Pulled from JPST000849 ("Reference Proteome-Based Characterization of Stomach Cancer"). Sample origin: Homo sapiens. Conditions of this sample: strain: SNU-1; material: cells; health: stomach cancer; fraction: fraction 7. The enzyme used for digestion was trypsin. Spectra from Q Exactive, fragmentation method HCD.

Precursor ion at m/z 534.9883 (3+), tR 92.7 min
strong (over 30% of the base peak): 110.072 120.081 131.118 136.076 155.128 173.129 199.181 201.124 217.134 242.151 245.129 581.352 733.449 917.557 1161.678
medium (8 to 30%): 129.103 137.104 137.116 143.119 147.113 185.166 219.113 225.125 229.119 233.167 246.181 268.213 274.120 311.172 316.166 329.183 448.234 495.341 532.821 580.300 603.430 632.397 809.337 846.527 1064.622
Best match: LQSLPFALTHLNLK[+8.0142]
Confidence: very strong, 99%
Could also be: none close
Mods: a heavy SILAC label on K14
Error: +2.9 ppm
Share of listed intensity explained: 66%
Bonds covered: 11 of 13
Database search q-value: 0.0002
Protein: Protein scribble homolog (SCRIB, Q14160)
Taxon: Homo sapiens
Assignments: [(155.13, "y1 +K[+8.0142]"), (268.21, "y2 +L"), (495.34, "y4 +LN"), (632.40, "y5 +H"), (733.45, "y6 +T"), (846.53, "y7 +L"), (917.56, "y8 +A"), (1064.62, "y9 +F"), (532.82, "y9(2+)"), (1161.68, "y10 +P"), (581.35, "y10(2+)"), (242.15, "b2 +LQ"), (329.18, "b3 +S"), (137.12, "y1-18"), (225.13, "b2-17"), (311.17, "b3-18"), (173.13, "int. SL-28"), (201.12, "int. SL"), (217.13, "int. PF-28"), (219.11, "int. FA"), (245.13, "int. PF"), (316.17, "int. PFA"), (110.07, "H immonium"), (120.08, "F immonium")]